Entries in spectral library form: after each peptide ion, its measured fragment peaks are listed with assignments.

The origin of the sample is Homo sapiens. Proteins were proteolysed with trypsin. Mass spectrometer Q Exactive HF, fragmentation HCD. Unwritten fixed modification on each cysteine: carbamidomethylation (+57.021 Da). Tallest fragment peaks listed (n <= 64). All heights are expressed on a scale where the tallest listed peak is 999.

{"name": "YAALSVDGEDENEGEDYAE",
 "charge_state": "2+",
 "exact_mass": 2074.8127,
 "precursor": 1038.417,
 "m_z": [129.10, 130.05, 136.08, 148.06, 187.07, 201.09, 207.11, 219.10, 235.11, 244.09, 245.08, 251.10, 279.10, 284.09, 298.10, 302.10, 303.99, 306.14, 350.13, 375.17, 382.16, 391.23, 393.17, 403.20, 413.13, 419.23, 424.26, 431.14, 437.17, 465.16, 474.23, 488.25, 492.25, 497.18, 506.26, 528.16, 536.20, 545.19, 546.17, 587.32, 605.33, 657.20, 674.22, 720.35, 732.37, 772.23, 775.33, 789.24, 888.41, 906.43, 923.53, 957.33, 958.30, 975.33, 1020.52, 1021.45, 1073.30, 1090.35, 1150.50, 1264.53, 1276.45, 1376.56, 1393.57, 1694.67],
 "rel": [49, 43, 999, 257, 111, 52, 151, 527, 367, 72, 62, 217, 170, 34, 46, 205, 38, 489, 92, 59, 95, 126, 38, 97, 85, 143, 34, 81, 36, 47, 214, 52, 41, 36, 75, 52, 73, 117, 49, 102, 67, 45, 61, 105, 91, 74, 44, 97, 35, 52, 85, 42, 55, 82, 46, 75, 37, 67, 59, 56, 47, 34, 88, 136],
 "ion": ["", "y1-H2O", "imm(Y)", "y1", "internal GE", "y2-H2O", "a2", "y2", "b2", "internal EN", "internal ED", "internal DY-CO", "internal DY", "internal DGE-H2O", "", "internal DGE", "", "b3", "internal DYA", "", "y3", "a4", "", "", "", "b4", "", "internal GEDE", "", "internal GEDY", "", "b5-H2O", "", "y4", "b5", "", "", "", "", "b6-H2O", "b6", "", "", "b7", "", "", "", "", "b9-H2O", "b9", "", "", "", "", "", "b10", "", "", "b11", "b12", "", "b13-NH3", "b13", "b16"]}
ID confidence: near certain, 99%

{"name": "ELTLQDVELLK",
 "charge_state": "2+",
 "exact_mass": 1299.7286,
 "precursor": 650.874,
 "m_z": [120.08, 129.10, 130.09, 136.08, 147.11, 159.09, 173.13, 175.12, 183.15, 185.16, 187.14, 197.13, 201.12, 211.14, 215.14, 217.14, 221.13, 225.12, 233.16, 243.13, 245.13, 249.12, 258.15, 260.20, 261.16, 263.14, 272.16, 273.12, 274.19, 277.12, 279.12, 303.96, 326.17, 338.13, 344.19, 358.21, 359.03, 373.28, 375.24, 390.20, 392.20, 393.25, 457.23, 513.24, 559.26, 574.33, 585.29, 601.39, 622.32, 633.34, 634.32, 637.00, 716.42, 781.41, 787.39, 788.40, 827.46, 830.94, 844.48, 929.58, 957.55, 958.52, 1058.61, 1059.60],
 "rel": [962, 581, 250, 594, 527, 171, 156, 665, 151, 167, 382, 386, 252, 158, 999, 274, 227, 191, 570, 309, 246, 126, 167, 275, 527, 189, 381, 202, 208, 214, 133, 244, 361, 134, 143, 203, 134, 141, 384, 134, 152, 149, 134, 153, 132, 138, 134, 179, 145, 238, 237, 252, 385, 200, 304, 316, 257, 131, 542, 207, 282, 187, 316, 127],
 "ion": ["", "y1-H2O", "y1-NH3", "", "y1", "", "", "", "", "", "", "", "", "", "a2", "", "", "b2-H2O", "", "b2", "", "", "", "y2", "", "", "", "", "", "", "", "", "b3-H2O", "", "b3", "", "", "y3", "", "", "", "", "internal DVEL", "", "", "", "", "y5", "", "", "", "", "y6", "b7-H2O", "", "", "y7-NH3", "", "y7", "", "y8", "", "y9", ""]}
ID confidence: near certain, 99%

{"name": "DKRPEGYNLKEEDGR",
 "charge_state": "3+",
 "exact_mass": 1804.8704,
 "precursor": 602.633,
 "m_z": [129.10, 136.08, 141.10, 147.11, 169.10, 175.12, 232.14, 240.13, 242.15, 272.13, 303.21, 303.94, 303.99, 311.17, 347.17, 367.18, 394.21, 423.72, 465.25, 465.71, 472.22, 476.21, 480.73, 504.25, 523.28, 537.27, 546.28, 553.33, 562.28, 564.29, 564.74, 570.28, 570.75, 573.75, 574.24, 579.75, 584.33, 585.75, 586.24, 588.76, 593.31, 593.81, 594.30, 594.76, 595.25, 596.96, 605.25, 691.32, 712.40, 721.40, 733.35, 758.37, 787.88, 792.44, 820.37, 846.42, 893.48, 948.43, 960.46, 964.51, 1035.56, 1045.54, 1073.52, 1168.57],
 "rel": [522, 105, 103, 97, 205, 329, 495, 276, 82, 71, 229, 72, 83, 157, 70, 163, 102, 68, 130, 71, 95, 152, 117, 139, 99, 79, 164, 128, 71, 470, 101, 85, 218, 358, 89, 269, 88, 158, 99, 507, 160, 137, 106, 999, 291, 154, 659, 90, 121, 336, 281, 72, 141, 110, 198, 133, 162, 97, 172, 75, 99, 87, 90, 194],
 "ion": ["", "imm(Y)", "", "", "", "y1", "y2", "", "", "", "", "", "", "", "y3", "y6^2+", "", "b7^2+", "", "", "b8-NH3^2+", "y4", "b8^2+", "", "", "b9^2+", "", "", "y9^2+", "y14^3+", "", "", "", "", "", "", "", "", "", "", "", "", "", "", "", "precursor-NH3^3+", "y5", "", "", "", "y6", "", "b13^2+", "", "", "b7", "", "", "b8", "", "", "a9", "b9", ""]}
ID confidence: near certain, 99%

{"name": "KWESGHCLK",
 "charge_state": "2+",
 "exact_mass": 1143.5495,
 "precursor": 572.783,
 "m_z": [129.10, 130.09, 133.04, 139.09, 147.11, 159.09, 170.06, 173.09, 175.12, 212.87, 212.89, 216.13, 242.19, 244.17, 260.20, 270.16, 298.16, 303.97, 315.18, 326.14, 363.17, 384.13, 397.68, 420.23, 426.22, 429.19, 429.74, 442.15, 443.19, 445.25, 485.25, 485.73, 497.26, 500.22, 508.73, 509.24, 536.23, 542.25, 555.24, 556.32, 557.28, 563.77, 564.27, 596.32, 597.24, 614.30, 636.30, 648.28, 666.28, 684.28, 696.81, 701.34, 725.35, 757.27, 781.32, 812.38, 830.38, 858.46, 870.36, 885.37, 945.45, 998.46, 1016.23, 1016.46],
 "rel": [999, 135, 39, 48, 176, 122, 59, 33, 104, 75, 47, 53, 37, 142, 63, 66, 152, 107, 48, 37, 45, 70, 37, 131, 63, 97, 34, 47, 135, 237, 37, 34, 62, 56, 57, 31, 39, 75, 58, 49, 32, 74, 163, 47, 36, 67, 55, 80, 35, 60, 192, 215, 94, 34, 57, 108, 387, 34, 53, 34, 38, 85, 32, 501],
 "ion": ["y1-H2O", "y1-NH3", "imm(C(cam))", "", "y1", "imm(W)", "", "", "", "", "", "", "y2-H2O", "", "y2", "", "b2-NH3", "", "b2", "", "b6^2+", "", "", "y3", "b3-H2O", "", "", "internal SGHC", "b7^2+", "", "", "", "", "y8-NH3^2+", "y8^2+", "", "", "", "", "", "y4", "precursor-H2O^2+", "precursor-NH3^2+", "", "", "y5", "", "", "", "", "", "y6", "", "", "", "y7-H2O", "y7", "", "", "b7", "", "b8", "", "y8"]}
ID confidence: near certain, 99%